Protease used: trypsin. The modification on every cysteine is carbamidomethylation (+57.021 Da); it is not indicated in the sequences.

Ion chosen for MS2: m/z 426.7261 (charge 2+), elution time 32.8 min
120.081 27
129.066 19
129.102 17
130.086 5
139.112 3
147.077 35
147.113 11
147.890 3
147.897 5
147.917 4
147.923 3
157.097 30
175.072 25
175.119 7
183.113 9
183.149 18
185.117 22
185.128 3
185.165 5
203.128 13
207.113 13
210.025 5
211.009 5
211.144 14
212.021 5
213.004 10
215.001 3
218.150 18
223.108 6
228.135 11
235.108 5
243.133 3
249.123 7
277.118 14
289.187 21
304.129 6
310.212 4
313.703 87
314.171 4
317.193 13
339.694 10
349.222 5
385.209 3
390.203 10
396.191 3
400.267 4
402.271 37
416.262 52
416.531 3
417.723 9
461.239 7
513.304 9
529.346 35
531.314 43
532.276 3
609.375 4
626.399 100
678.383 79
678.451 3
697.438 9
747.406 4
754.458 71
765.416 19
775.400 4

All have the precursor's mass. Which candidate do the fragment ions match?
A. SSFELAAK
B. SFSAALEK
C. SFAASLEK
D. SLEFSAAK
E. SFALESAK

Answer: A

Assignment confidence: 0.99
Ion assignments:
- 678.383: y6+
- 531.314: y5+
- 402.271: y4+
- 147.077: a2+
- 120.081: Imm-F
- 175.072: b2+
- 289.187: y3+
- 765.416: y7+
- 218.150: y2+
- 129.102: y1-H2O+
- 147.113: y1+
- 339.694: y6++
- 390.203: internal FEL
- 513.304: y5-H2O+
- 417.723: p-H2O++
- 461.239: internal FELA
- 304.129: b3-H2O+
- 130.086: y1-NH3+
- 747.406: y7-H2O+
- 314.171: internal ELA
- 385.209: internal ELAA
Probable second peptide in the scan: VGAPLVAAR (2+, m/z 427.27): b2+ 157.097, y1+ 175.119, b3+ 228.135, y3+ 317.193, y4+ 416.262, y5+ 529.346, y6+ 626.399, y7+ 697.438, y8+ 754.458